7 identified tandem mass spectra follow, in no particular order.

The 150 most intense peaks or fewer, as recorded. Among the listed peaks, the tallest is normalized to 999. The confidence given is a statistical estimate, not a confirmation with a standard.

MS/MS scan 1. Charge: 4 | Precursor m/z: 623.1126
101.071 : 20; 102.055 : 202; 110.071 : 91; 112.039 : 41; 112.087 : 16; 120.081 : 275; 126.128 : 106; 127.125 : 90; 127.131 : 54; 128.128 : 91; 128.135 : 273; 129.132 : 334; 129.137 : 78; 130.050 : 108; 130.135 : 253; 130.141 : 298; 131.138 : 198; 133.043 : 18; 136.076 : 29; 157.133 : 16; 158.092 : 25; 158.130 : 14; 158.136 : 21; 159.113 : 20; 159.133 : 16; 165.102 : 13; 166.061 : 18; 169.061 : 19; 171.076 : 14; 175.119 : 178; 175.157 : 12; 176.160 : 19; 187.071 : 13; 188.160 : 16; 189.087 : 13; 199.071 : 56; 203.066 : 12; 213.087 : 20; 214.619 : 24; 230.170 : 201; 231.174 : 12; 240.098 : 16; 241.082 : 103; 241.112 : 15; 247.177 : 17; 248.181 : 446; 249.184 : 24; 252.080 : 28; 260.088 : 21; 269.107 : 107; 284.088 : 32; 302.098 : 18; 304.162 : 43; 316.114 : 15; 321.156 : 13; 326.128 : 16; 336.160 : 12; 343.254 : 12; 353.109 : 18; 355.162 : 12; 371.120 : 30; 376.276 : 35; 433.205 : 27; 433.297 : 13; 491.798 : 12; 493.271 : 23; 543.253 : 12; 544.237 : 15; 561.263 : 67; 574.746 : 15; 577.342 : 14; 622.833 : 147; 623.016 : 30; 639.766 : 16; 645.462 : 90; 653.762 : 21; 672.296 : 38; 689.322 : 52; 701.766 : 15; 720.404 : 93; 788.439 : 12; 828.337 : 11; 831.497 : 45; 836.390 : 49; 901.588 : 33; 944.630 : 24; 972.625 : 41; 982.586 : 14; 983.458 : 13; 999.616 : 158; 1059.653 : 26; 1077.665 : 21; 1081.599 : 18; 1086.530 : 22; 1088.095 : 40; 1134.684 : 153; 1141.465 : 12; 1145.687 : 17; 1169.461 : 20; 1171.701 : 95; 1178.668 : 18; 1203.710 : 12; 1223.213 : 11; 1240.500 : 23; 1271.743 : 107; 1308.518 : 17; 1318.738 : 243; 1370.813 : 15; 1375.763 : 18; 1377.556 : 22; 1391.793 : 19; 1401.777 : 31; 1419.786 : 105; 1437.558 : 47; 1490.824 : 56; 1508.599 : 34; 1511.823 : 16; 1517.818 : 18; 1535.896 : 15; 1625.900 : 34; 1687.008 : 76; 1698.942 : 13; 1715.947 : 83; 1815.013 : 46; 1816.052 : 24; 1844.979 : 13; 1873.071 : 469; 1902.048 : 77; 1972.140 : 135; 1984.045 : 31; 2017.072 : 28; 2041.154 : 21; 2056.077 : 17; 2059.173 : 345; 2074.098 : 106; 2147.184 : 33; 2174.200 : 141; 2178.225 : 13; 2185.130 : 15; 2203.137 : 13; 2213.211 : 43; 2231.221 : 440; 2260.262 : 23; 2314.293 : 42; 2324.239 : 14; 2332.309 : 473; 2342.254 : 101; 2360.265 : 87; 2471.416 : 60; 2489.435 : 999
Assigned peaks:
175.119 → y1
645.462 → y3
999.616 → y7
1171.701 → y9
1517.818 → y13
2147.184 → y18
343.254 → b1
901.588 → b5
972.625 → b6
1059.653 → b7
1203.710 → b9
1318.738 → b10
1419.786 → b11
1490.824 → b12
1844.979 → b16
158.092 → y1-NH3
982.586 → y7-NH3
491.798 → y7-NH3^2+
1401.777 → b11-H2O
944.630 → a6
1391.793 → a11
2489.435 → precursor
112.087 → immonium R-NH3
230.170 → cleaved tag
126.128 → reporter ion
127.125 → reporter ion
127.131 → reporter ion
128.128 → reporter ion
128.135 → reporter ion
129.132 → reporter ion
129.137 → reporter ion
130.135 → reporter ion
130.141 → reporter ion
131.138 → reporter ion
231.174 → cleaved tag isotope
What it could be:
  [TMT6plex]-LK[TMT6plex]GSGASSGDTAPAADK[TMT6plex]LR, probable, 90%
Chemical formula: C98[13C]12H188N27[15N]3O34; Theoretical neutral mass: 2488.4218 Da

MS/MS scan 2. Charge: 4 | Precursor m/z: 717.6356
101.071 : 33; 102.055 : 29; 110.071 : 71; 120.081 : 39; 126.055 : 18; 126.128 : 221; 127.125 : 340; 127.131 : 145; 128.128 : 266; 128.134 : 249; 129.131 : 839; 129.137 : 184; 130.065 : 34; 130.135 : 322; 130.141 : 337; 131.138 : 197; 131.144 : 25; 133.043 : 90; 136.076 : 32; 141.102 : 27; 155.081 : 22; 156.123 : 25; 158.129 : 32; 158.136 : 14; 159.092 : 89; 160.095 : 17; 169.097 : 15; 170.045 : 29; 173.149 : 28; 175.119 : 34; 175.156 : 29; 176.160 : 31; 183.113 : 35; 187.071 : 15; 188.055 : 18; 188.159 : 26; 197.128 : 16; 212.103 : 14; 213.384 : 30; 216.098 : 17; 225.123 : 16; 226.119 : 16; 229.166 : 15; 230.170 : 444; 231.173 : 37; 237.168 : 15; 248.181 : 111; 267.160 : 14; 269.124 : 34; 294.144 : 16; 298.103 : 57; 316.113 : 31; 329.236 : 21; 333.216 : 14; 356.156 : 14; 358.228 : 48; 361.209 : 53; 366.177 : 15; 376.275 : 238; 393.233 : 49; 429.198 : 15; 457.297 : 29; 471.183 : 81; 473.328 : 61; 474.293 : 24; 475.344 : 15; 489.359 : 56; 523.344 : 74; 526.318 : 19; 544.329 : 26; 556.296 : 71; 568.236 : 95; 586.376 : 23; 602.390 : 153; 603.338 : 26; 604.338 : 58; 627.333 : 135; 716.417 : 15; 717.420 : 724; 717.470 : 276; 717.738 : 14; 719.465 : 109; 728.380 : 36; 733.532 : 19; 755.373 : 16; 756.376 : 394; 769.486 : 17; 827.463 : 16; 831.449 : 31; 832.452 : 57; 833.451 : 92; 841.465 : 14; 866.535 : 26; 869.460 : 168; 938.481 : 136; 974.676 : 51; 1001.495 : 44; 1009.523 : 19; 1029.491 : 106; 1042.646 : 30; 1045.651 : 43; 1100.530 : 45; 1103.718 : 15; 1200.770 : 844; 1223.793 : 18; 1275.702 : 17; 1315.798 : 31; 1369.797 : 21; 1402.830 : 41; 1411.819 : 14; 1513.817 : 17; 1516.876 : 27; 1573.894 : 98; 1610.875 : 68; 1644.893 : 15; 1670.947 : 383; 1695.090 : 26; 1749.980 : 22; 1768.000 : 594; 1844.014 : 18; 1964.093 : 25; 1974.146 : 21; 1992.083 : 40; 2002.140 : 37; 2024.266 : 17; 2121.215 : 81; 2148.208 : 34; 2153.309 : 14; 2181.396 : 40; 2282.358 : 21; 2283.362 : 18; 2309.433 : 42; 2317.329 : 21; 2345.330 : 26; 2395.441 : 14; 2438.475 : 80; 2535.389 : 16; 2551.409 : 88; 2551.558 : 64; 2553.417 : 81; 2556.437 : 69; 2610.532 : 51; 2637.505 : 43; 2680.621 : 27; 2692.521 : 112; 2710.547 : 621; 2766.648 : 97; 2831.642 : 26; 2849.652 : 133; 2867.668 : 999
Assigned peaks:
376.275 → y1
733.532 → y2
974.676 → y4
1103.718 → y5
1200.770 → y6
1315.798 → y7
1402.830 → y8
1516.876 → y9
1573.894 → y10
1670.947 → y11
1768.000 → y12
393.233 → b1
556.296 → b2
627.333 → b3
756.376 → b4
869.460 → b5
1029.491 → b6
1100.530 → b7
827.463 → y11-NH3^2+
1749.980 → y12-H2O
728.380 → a4
841.465 → a5
1001.495 → a6
269.124 → int. PGN
356.156 → int. PGNS
366.177 → int. PPGN
471.183 → int. PGNSD
568.236 → int. PPGNSD
101.071 → immonium Q
102.055 → immonium E
133.043 → immonium C(cam)
136.076 → immonium Y
230.170 → cleaved tag
126.128 → reporter ion
127.125 → reporter ion
127.131 → reporter ion
128.128 → reporter ion
128.134 → reporter ion
129.131 → reporter ion
129.137 → reporter ion
130.135 → reporter ion
130.141 → reporter ion
131.138 → reporter ion
131.144 → reporter ion
231.173 → cleaved tag isotope
What it could be:
  [TMT6plex]-YYAELC[Carbamidomethyl]APPGNSDPEQLK[TMT6plex]K[TMT6plex], secure, 99%
Chemical formula: C120[13C]12H206N27[15N]3O38S; Theoretical neutral mass: 2866.5144 Da

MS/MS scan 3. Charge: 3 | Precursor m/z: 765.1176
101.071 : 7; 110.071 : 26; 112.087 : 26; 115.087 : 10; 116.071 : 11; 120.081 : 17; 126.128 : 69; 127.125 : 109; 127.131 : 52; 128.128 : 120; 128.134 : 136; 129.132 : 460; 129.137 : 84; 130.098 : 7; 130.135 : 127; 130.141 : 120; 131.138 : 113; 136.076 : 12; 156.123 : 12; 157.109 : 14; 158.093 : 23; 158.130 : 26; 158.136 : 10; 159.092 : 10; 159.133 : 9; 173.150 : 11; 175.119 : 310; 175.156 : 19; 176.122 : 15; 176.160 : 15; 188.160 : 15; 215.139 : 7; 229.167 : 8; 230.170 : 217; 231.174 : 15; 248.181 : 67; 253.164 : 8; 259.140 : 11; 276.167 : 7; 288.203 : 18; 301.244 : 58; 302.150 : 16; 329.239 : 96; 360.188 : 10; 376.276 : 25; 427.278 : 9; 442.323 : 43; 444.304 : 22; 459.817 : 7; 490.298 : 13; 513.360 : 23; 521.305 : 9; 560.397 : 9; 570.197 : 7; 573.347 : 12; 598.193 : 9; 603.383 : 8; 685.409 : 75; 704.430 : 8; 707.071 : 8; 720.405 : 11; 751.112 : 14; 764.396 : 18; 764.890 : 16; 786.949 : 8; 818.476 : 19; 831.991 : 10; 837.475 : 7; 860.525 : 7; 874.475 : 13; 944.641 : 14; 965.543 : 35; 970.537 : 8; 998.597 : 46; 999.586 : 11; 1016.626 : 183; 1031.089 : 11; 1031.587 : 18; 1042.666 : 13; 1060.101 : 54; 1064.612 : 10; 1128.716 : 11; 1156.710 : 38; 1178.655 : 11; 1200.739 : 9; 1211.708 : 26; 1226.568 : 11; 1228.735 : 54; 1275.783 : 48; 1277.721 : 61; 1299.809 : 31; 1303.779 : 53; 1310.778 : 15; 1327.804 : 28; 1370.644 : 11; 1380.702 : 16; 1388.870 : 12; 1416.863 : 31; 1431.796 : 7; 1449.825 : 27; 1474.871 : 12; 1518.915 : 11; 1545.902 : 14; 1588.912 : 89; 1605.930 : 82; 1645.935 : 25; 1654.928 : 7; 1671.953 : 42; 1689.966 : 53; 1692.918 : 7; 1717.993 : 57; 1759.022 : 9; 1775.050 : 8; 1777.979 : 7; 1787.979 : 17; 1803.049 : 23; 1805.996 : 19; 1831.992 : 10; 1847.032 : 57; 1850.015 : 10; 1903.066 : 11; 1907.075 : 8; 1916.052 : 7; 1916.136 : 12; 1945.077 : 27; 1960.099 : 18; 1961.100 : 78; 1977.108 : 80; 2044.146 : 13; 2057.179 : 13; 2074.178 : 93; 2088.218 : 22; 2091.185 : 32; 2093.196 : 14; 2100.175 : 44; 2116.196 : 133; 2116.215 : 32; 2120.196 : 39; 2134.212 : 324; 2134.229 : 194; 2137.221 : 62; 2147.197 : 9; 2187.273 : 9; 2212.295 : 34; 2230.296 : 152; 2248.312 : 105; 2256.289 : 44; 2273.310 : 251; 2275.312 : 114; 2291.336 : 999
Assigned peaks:
175.119 → y1
276.167 → y2
490.298 → y4
603.383 → y5
704.430 → y6
818.476 → y7
965.543 → y8
1064.612 → y9
1178.655 → y10
1277.721 → y11
1016.626 → b5
157.109 → y1-H2O
158.093 → y1-NH3
259.140 → y2-NH3
360.188 → y3-NH3
786.949 → b10-NH3^2+
837.475 → b11-NH3^2+
112.087 → immonium R-NH3
120.081 → immonium F
230.170 → cleaved tag
126.128 → reporter ion
127.125 → reporter ion
127.131 → reporter ion
128.128 → reporter ion
128.134 → reporter ion
129.132 → reporter ion
129.137 → reporter ion
130.135 → reporter ion
130.141 → reporter ion
131.138 → reporter ion
176.122 → y1 isotope
231.174 → cleaved tag isotope
What it could be:
  [TMT6plex]-RK[TMT6plex]GTDVNVFNTILTTR, probable, 90%
Chemical formula: C95[13C]8H175N27[15N]2O29; Theoretical neutral mass: 2292.3320 Da

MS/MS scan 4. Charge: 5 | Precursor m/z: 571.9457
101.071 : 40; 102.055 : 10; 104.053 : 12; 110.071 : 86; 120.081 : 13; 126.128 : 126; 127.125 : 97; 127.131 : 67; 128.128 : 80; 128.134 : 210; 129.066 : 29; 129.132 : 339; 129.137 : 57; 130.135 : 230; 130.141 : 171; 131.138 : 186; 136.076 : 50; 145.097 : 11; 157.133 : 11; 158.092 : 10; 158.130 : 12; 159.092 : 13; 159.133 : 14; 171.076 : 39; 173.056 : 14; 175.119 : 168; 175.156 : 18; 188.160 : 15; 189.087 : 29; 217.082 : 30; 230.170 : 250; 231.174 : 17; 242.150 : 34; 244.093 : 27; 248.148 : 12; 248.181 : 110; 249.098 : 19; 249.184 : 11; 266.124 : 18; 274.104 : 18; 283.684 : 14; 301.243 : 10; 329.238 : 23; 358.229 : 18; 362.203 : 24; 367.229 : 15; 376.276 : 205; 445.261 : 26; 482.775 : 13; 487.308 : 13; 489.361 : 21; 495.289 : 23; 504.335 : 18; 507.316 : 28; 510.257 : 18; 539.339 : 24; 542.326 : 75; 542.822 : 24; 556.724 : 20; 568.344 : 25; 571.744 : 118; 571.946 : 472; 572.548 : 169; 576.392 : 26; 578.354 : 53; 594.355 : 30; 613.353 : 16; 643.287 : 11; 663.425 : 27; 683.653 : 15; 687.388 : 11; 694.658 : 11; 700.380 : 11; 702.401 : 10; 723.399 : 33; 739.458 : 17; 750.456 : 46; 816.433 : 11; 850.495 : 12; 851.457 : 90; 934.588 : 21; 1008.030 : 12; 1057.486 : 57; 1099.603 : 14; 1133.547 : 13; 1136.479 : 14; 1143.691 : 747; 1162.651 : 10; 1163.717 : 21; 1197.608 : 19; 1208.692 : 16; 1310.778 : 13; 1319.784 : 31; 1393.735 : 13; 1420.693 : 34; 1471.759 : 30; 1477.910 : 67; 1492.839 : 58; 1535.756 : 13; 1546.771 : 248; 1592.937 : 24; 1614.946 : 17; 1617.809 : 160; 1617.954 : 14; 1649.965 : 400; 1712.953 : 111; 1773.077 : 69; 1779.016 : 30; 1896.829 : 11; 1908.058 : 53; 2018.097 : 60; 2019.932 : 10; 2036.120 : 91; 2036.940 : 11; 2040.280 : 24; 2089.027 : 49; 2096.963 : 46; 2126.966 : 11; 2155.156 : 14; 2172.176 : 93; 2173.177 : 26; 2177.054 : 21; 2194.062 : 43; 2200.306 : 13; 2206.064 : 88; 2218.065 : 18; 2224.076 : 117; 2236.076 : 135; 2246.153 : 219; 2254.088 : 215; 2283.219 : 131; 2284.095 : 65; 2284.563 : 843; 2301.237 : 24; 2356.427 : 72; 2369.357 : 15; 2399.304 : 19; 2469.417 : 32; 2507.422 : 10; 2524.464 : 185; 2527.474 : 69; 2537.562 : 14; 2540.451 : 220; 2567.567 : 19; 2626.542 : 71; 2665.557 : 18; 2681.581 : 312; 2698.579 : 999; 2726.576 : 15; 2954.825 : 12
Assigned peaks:
175.119 → y1
542.326 → y7^2+
2040.280 → y11
2527.474 → y15
329.238 → b1
687.388 → b4
816.433 → b5
1773.077 → b9
2356.427 → b12
2681.581 → b15
158.092 → y1-NH3
301.243 → a1
568.344 → precursor-H2O^5+
571.946 → precursor^5+
101.071 → immonium Q
102.055 → immonium E
230.170 → cleaved tag
126.128 → reporter ion
127.125 → reporter ion
127.131 → reporter ion
128.128 → reporter ion
128.134 → reporter ion
129.132 → reporter ion
129.137 → reporter ion
130.135 → reporter ion
130.141 → reporter ion
131.138 → reporter ion
231.174 → cleaved tag isotope
542.822 → y7^2+ isotope
What it could be:
  [TMT6plex]-VTQEEIK[TMT6plex]K[TMT6plex]EPEK[TMT6plex]PIDR, probable, 90%
Chemical formula: C116[13C]16H223N27[15N]4O37; Theoretical neutral mass: 2854.6939 Da

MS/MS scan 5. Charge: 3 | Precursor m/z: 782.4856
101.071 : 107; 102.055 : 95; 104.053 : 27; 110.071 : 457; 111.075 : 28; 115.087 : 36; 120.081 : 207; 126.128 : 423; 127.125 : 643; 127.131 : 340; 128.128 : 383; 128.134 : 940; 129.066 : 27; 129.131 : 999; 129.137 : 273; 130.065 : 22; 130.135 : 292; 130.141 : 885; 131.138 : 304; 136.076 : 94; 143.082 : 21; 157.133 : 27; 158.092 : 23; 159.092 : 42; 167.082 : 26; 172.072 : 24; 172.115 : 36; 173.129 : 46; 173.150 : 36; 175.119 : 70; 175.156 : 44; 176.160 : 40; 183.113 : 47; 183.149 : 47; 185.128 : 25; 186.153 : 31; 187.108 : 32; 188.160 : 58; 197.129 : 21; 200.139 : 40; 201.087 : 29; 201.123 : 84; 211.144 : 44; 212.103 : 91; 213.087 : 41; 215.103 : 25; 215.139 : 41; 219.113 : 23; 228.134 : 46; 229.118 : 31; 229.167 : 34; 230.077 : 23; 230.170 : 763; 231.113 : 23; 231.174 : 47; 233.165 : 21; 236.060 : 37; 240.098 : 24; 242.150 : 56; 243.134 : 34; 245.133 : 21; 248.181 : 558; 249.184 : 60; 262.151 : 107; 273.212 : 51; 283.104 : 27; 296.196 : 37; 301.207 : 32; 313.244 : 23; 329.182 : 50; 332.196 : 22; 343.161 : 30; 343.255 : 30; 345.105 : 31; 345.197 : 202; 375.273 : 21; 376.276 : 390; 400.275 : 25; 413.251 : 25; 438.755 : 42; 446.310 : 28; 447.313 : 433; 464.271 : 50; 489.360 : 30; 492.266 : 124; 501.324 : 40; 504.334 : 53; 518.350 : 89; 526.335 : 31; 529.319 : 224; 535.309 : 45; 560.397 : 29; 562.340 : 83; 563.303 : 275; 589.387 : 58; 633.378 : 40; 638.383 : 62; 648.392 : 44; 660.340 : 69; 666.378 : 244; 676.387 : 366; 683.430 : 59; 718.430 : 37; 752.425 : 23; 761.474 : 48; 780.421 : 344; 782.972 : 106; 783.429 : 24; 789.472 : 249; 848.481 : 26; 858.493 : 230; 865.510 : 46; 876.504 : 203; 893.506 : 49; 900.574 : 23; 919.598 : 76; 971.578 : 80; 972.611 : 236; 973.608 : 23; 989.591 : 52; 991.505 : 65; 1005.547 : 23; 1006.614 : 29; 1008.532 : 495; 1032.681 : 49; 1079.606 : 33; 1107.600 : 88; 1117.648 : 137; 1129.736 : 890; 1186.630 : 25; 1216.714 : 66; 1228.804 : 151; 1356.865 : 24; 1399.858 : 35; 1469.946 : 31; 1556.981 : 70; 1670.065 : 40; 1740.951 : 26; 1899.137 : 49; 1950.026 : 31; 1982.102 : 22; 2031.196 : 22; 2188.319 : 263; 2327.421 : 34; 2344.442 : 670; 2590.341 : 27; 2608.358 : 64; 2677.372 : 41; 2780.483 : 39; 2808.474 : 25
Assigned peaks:
376.276 → y1
447.313 → y2
562.340 → y3
919.598 → y4
1032.681 → y5
1129.736 → y6
1228.804 → y7
1356.865 → y8
1469.946 → y9
1556.981 → y10
1670.065 → y11
345.197 → b1
492.266 → b2
563.303 → b3
676.387 → b4
789.472 → b5
876.504 → b6
989.591 → b7
1117.648 → b8
1216.714 → b9
1899.137 → b13
858.493 → b6-H2O
971.578 → b7-H2O
464.271 → a2
535.309 → a3
648.392 → a4
761.474 → a5
329.182 → int. SLQ
332.196 → int. FAL
683.430 → int. PLK[TMT6plex]D
101.071 → immonium Q
120.081 → immonium F
230.170 → cleaved tag
126.128 → reporter ion
127.125 → reporter ion
127.131 → reporter ion
128.128 → reporter ion
128.134 → reporter ion
129.131 → reporter ion
129.137 → reporter ion
130.135 → reporter ion
130.141 → reporter ion
131.138 → reporter ion
231.174 → cleaved tag isotope
What it could be:
  [TMT6plex]-DFALLSLQVPLK[TMT6plex]DAK[TMT6plex], secure, 99%
Chemical formula: C101[13C]12H188N21[15N]3O28; Theoretical neutral mass: 2344.4339 Da

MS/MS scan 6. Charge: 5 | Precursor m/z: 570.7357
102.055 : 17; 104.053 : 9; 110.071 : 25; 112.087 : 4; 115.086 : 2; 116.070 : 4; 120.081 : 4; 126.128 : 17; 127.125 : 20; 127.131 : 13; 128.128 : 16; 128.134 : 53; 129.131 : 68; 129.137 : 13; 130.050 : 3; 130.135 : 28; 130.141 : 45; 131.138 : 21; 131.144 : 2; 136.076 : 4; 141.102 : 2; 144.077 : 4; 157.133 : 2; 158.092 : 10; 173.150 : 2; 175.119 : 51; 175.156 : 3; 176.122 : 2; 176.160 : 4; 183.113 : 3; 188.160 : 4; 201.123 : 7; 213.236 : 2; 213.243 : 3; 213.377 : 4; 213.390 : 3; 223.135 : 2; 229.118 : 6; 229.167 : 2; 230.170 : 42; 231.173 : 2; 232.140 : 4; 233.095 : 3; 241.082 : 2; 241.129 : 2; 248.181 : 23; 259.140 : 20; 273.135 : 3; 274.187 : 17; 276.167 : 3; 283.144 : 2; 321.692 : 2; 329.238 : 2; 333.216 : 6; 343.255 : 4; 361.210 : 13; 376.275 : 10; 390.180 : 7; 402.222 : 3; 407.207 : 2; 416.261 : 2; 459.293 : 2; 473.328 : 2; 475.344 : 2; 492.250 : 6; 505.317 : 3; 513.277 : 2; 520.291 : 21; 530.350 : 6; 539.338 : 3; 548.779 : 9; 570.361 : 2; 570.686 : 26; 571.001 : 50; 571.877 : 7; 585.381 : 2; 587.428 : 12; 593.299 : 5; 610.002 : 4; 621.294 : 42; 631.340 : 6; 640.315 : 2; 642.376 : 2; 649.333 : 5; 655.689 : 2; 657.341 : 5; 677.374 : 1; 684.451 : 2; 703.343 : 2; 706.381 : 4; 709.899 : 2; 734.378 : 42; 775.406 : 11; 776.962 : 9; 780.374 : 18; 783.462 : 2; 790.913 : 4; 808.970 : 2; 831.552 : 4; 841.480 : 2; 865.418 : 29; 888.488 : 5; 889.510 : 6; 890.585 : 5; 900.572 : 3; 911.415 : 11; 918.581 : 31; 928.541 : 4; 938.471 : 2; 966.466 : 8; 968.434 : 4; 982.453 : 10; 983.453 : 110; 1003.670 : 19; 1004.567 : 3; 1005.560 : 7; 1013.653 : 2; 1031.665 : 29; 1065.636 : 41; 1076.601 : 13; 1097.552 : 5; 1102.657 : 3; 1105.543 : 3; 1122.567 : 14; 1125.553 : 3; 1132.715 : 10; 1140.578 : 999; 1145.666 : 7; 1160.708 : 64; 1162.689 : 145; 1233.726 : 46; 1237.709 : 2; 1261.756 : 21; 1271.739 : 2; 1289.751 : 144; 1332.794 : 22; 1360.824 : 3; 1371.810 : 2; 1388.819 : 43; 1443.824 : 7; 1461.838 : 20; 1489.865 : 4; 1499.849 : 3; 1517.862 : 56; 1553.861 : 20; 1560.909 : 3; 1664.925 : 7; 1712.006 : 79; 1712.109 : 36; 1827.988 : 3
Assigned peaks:
175.119 → y1
274.187 → y2
1065.636 → y7
1162.689 → y8
1233.726 → y9
1332.794 → y10
1461.838 → y11
1560.909 → y12
587.428 → b1
831.552 → b3
918.581 → b4
1031.665 → b5
1160.708 → b6
1289.751 → b7
1388.819 → b8
1517.862 → b9
808.970 → b10^2+
158.092 → y1-NH3
1145.666 → y8-NH3
1443.824 → y11-H2O
900.572 → b4-H2O
1013.653 → b5-H2O
1271.739 → b7-H2O
1499.849 → b9-H2O
890.585 → a4
1003.670 → a5
1132.715 → a6
1261.756 → a7
1360.824 → a8
1489.865 → a9
889.510 → int. PPK[TMT6plex]AHE
102.055 → immonium E
110.071 → immonium H
112.087 → immonium R-NH3
120.081 → immonium F
230.170 → cleaved tag
126.128 → reporter ion
127.125 → reporter ion
127.131 → reporter ion
128.128 → reporter ion
128.134 → reporter ion
129.131 → reporter ion
129.137 → reporter ion
130.135 → reporter ion
130.141 → reporter ion
131.138 → reporter ion
131.144 → reporter ion
176.122 → y1 isotope
231.173 → cleaved tag isotope
What it could be:
  [TMT6plex]-K[TMT6plex]PFSIEEVEVAPPK[TMT6plex]AHEVR, secure, 99%
Chemical formula: C122[13C]12H216N29[15N]3O35; Theoretical neutral mass: 2848.6419 Da

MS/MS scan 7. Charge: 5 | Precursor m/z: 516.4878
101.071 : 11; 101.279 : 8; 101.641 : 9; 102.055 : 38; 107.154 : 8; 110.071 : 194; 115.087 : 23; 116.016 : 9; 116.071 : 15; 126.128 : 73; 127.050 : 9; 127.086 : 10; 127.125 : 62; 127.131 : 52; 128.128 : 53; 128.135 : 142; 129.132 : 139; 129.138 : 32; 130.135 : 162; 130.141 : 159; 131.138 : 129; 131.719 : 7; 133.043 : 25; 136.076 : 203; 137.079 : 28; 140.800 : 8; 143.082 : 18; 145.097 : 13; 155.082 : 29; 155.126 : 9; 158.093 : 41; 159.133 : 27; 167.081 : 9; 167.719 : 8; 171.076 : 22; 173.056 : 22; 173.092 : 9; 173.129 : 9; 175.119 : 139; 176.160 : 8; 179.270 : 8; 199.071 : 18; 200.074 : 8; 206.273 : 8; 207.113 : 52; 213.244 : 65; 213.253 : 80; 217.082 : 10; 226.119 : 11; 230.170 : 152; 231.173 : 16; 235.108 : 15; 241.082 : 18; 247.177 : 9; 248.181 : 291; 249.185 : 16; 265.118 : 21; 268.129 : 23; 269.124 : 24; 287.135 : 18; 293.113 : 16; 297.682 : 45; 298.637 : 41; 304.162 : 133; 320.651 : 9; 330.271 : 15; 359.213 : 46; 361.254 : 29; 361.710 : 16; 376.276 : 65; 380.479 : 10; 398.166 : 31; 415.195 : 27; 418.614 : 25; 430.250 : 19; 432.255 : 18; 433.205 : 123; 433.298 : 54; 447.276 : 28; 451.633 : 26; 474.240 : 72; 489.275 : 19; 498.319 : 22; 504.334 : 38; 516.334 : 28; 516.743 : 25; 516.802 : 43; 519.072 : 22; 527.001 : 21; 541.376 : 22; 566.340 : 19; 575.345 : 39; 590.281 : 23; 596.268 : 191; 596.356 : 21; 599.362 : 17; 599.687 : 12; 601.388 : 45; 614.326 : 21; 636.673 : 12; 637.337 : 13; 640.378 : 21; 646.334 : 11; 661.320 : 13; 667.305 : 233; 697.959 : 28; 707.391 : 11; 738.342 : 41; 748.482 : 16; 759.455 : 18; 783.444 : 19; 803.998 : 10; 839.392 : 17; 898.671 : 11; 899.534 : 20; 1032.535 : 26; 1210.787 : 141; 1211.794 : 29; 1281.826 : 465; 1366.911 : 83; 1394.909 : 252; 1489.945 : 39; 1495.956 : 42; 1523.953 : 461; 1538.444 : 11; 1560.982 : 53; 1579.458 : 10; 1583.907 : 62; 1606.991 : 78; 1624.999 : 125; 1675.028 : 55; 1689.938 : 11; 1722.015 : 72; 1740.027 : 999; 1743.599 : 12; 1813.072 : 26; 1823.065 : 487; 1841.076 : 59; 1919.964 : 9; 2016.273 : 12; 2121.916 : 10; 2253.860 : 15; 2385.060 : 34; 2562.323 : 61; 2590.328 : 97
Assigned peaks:
175.119 → y1
304.162 → y2
433.205 → y3
596.268 → y4
298.637 → y4^2+
667.305 → y5
738.342 → y6
839.392 → y7
541.376 → b3^2+
361.254 → b3^3+
1210.787 → b4
1281.826 → b5
1394.909 → b6
697.959 → b6^2+
1523.953 → b7
1624.999 → b8
1740.027 → b9
1841.076 → b10
158.093 → y1-NH3
287.135 → y2-NH3
415.195 → y3-H2O
1606.991 → b8-H2O
803.998 → b8-H2O^2+
1722.015 → b9-H2O
1823.065 → b10-H2O
1366.911 → a6
1495.956 → a7
1813.072 → a10
115.087 → int. AA-CO
143.082 → int. AA
145.097 → int. TA-CO
155.082 → int. TA-H2O
173.092 → int. TA
199.071 → int. TD-H2O
207.113 → int. AY-CO
217.082 → int. TD
235.108 → int. AY
265.118 → int. YE-CO
293.113 → int. YE
102.055 → immonium E
110.071 → immonium H
136.076 → immonium Y
230.170 → cleaved tag
126.128 → reporter ion
127.125 → reporter ion
127.131 → reporter ion
128.128 → reporter ion
128.135 → reporter ion
129.132 → reporter ion
129.138 → reporter ion
130.135 → reporter ion
130.141 → reporter ion
131.138 → reporter ion
137.079 → immonium Y isotope
231.173 → cleaved tag isotope
1211.794 → b4 isotope
What it could be:
  [TMT6plex]-K[TMT6plex]K[TMT6plex]HEAIETDTAAYEER, secure, 99%
Chemical formula: C104[13C]12H187N26[15N]3O36; Theoretical neutral mass: 2577.4007 Da

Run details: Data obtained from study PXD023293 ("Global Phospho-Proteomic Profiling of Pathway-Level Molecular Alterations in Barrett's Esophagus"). The sample analysed here came from Homo sapiens. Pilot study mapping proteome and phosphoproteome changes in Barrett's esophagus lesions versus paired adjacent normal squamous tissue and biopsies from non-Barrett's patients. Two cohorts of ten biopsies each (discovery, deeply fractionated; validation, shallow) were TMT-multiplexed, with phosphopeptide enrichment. Proteins were digested with trypsin. The instrument was Q Exactive HF-X. Where isotope peaks gave a fragment's charge, it was converted to its singly charged m/z.